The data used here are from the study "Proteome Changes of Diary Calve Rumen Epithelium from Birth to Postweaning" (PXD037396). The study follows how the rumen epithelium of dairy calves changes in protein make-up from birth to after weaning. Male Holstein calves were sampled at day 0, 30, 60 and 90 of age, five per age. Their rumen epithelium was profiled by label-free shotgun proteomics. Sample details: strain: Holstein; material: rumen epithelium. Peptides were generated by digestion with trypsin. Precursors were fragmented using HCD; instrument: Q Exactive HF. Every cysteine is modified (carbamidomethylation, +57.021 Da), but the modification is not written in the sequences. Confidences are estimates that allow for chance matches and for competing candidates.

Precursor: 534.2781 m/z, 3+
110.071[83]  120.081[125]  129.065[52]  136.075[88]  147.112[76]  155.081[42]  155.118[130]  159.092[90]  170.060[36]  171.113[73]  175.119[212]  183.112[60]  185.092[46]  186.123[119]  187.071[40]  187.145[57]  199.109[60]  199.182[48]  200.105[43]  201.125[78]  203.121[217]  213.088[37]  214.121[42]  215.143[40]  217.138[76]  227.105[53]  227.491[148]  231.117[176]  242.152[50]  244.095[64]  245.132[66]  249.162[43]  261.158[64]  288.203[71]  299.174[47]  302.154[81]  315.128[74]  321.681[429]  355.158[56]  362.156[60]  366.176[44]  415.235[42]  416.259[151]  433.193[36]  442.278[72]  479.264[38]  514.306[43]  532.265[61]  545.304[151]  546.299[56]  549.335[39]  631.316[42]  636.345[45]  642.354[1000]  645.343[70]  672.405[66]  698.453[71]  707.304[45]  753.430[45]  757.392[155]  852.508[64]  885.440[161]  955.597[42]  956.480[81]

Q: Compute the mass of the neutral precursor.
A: Applying (m/z − 1.00728) × 3 yields 1599.812 Da.

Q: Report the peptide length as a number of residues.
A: It has 15 residues.

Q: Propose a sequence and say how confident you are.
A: VMMLGLAGADPEQLR
ID confidence: 0.99

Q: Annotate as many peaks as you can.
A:
ion	m/z
int(AG)	129.065
int(LG)	171.113
y1	175.119
int(DP-CO)	185.092
int(AD)	187.071
int(AGA)	200.105
a2	203.121
int(DP)	213.088
int(ML-CO)	217.138
b2	231.117
int(ML)	245.132
y2	288.203
int(MLG)	302.154
int(AGAD)	315.128
y5^2	321.681
int(PEQ)	355.158
b3	362.156
int(MLGL)	415.235
y3	416.259
int(MMLG)	433.193
b5	532.265
y4	545.304
y5	642.354
b6	645.343
y6	757.392
y8	885.440
y9	956.480